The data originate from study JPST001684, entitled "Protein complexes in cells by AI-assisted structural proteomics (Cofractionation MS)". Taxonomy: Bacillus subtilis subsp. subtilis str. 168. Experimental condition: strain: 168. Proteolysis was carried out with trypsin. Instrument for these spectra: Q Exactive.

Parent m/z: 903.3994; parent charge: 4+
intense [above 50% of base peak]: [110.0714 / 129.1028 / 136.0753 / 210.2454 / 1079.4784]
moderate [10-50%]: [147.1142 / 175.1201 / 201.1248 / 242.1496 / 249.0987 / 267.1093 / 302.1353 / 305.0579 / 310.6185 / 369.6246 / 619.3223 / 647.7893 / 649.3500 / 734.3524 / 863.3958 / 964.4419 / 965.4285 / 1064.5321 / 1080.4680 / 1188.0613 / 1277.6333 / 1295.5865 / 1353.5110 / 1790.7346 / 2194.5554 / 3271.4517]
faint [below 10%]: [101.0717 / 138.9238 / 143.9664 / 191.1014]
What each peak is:
175.1201,y1
619.3223,y5
734.3524,y6
863.3958,y7
964.4419,y8
1079.4784,y9
647.7893,y11^2+
1790.7346,y15
1353.5110,b11
242.1496,internal IQ
249.0987,internal EH-18
267.1093,internal EH
302.1353,internal SVD
101.0717,Q immonium
110.0714,H immonium
136.0753,Y immonium
Suggested sequence: YNEHEDYTSVDIQLIHEDDSKDTEDEALMR [90%]
Calculated mass: 3609.5689 Da | Precursor error: -0.1 ppm | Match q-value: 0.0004 | Protein match: Lon protease 1 (lon1, P37945) | Location: 101-130 | Stretches of unproven order: Y1-D11, I12-I15, H16-D19, S20-K21, E26-M29